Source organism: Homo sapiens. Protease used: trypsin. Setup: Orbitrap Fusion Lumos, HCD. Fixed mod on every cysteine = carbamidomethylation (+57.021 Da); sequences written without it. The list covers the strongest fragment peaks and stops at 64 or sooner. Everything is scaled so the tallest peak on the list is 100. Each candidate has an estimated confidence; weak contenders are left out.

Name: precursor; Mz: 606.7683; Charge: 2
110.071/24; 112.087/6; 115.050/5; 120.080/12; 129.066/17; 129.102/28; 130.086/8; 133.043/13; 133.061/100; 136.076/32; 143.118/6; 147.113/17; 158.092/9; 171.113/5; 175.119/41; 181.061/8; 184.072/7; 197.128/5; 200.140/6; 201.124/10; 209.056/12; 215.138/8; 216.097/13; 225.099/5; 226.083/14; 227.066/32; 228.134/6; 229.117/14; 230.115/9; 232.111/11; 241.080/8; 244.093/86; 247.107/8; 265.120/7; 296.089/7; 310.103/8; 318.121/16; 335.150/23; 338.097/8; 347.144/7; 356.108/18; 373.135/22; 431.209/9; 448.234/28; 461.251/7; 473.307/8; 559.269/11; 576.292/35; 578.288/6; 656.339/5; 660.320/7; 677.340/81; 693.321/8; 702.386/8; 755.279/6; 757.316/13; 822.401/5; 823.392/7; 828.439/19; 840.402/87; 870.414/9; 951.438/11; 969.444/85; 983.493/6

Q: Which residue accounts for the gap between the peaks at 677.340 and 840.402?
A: Gap of 163.062 observed, consistent with residue mass 163.063 for tyrosine (Y).

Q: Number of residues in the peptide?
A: The peptide is 9 residues long.

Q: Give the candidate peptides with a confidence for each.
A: DQEYTQLCR
Confidence: near certain, 99%

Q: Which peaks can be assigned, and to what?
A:
- y1, 175.119
- y2, 335.150
- y3, 448.234
- y4, 576.292
- y5, 677.340
- y6, 840.402
- y7, 969.444
- b2, 244.093
- b3, 373.135
- y1-NH3, 158.092
- y2-NH3, 318.121
- y3-NH3, 431.209
- y4-NH3, 559.269
- y5-NH3, 660.320
- y7-H2O, 951.438
- b2-H2O, 226.083
- b2-NH3, 227.066
- b3-NH3, 356.108
- a2, 216.097
- int(TQ), 230.115
- int(YT-H2O), 247.107
- int(YT), 265.120
- imm R-NH3, 112.087
- imm C(cam), 133.043
- imm Y, 136.076